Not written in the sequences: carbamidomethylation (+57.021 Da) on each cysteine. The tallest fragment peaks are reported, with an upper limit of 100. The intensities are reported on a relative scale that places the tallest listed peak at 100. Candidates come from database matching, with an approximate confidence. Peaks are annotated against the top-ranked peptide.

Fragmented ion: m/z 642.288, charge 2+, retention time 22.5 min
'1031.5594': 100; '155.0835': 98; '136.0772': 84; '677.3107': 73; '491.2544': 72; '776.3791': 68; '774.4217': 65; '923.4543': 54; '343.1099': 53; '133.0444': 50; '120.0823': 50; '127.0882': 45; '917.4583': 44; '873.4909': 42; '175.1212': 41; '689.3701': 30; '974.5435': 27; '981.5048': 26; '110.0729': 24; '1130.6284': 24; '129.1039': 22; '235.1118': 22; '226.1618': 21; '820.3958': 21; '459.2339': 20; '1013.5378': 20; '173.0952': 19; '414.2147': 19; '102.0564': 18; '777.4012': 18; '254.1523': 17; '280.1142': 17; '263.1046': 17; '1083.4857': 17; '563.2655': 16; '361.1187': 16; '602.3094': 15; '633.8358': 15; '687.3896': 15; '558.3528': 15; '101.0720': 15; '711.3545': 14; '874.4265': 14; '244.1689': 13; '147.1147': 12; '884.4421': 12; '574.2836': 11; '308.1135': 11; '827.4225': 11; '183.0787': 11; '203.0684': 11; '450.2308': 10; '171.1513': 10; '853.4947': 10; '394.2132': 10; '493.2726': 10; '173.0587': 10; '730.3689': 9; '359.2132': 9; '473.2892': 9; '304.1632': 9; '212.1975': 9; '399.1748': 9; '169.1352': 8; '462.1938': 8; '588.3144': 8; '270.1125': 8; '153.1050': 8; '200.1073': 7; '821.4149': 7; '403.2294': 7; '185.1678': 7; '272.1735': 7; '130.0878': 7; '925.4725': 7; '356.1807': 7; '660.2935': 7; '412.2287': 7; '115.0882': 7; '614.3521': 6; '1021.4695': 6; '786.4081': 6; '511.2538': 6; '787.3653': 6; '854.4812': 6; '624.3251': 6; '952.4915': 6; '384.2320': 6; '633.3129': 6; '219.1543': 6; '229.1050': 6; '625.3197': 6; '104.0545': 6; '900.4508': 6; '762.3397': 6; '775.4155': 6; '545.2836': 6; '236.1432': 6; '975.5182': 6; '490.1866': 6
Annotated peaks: [(175.1212, "y1"), (304.1632, "y2"), (403.2294, "y3"), (563.2655, "y4"), (677.3107, "y5"), (776.3791, "y6"), (923.4543, "y7"), (1083.4857, "y8"), (361.1187, "b3"), (660.2935, "y5-NH3"), (183.0787, "b2-H2O"), (343.1099, "b3-H2O"), (490.1866, "b4-H2O"), (102.0564, "a1"), (173.0952, "a2"), (120.0823, "F immonium"), (133.0444, "C(cam) immonium")]
Top hit: EACFVNCVER
Chance of being right: 99%
Next best: none
PTMs: only the fixed ones
Elemental formula: C52H82N16O18S2
Cleavages seen: 8 of 9
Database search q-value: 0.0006
Protein match: Mitochondrial import inner membrane translocase subunit Tim8 A (TIMM8A, O60220)
Position in protein: 60-69
Taxon: Homo sapiens
Cleavage: one end was not made by the enzyme

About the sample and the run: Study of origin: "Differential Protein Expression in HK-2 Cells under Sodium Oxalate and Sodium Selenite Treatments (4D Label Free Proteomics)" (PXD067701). The sample was sourced from Homo sapiens. Experimental condition: strain: HK-2; material: cells. The digest was prepared with trypsin. How were the spectra acquired? On Q Exactive, using HCD.